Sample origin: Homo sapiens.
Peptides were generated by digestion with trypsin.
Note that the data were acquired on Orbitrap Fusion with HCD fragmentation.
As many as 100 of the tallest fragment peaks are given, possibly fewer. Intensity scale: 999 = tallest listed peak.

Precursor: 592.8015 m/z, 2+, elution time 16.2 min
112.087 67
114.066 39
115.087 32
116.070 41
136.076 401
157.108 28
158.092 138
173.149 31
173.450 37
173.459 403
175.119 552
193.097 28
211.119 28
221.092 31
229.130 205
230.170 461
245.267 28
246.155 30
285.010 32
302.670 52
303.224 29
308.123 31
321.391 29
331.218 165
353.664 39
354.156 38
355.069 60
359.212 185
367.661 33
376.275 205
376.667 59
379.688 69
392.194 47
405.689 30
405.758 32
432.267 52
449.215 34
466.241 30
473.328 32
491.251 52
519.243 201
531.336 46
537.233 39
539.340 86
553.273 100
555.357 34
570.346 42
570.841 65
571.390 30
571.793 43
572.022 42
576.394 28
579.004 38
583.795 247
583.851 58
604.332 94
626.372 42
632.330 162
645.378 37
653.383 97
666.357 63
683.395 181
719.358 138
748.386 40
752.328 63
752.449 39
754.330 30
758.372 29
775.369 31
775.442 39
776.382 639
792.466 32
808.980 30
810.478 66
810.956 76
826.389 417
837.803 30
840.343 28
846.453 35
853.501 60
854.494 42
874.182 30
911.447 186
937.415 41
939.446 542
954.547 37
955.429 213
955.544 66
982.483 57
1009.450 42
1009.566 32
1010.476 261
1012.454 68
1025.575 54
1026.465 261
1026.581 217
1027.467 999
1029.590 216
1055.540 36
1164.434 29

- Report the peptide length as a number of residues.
  It contains 8 residues.

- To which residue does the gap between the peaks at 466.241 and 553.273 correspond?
  A difference of 87.032 is observed; it matches serine (S), residue mass 87.032.

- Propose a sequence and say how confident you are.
  (+229.16)-EC(+57.02)ISGYAR [0.99]

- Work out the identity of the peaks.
  immonium R-NH3 = 112.087 | immonium Y = 136.076 | y1-H2O = 157.108 | y1-NH3 = 158.092 | y1 = 175.119 | int. GY-CO = 193.097 | int. GY = 221.092 | y2-NH3 = 229.130 | cleaved tag = 230.170 | y2 = 246.155 | int. SGY = 308.123 | a1 = 331.218 | b1 = 359.212 | y3-NH3 = 392.194 | y4-NH3 = 449.215 | y4 = 466.241 | a2 = 491.251 | b2 = 519.243 | y5 = 553.273 | p-H2O(2+) = 583.795 | a3 = 604.332 | b3 = 632.330 | y6 = 666.357 | b4 = 719.358 | a5 = 748.386 | b5-H2O = 758.372 | b5 = 776.382 | y7 = 826.389 | a6 = 911.447 | b6 = 939.446 | a7 = 982.483 | b7 = 1010.476

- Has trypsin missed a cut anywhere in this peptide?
  Zero.

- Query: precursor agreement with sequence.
  We calculate m/z 592.8002, so the error is +2.2 ppm.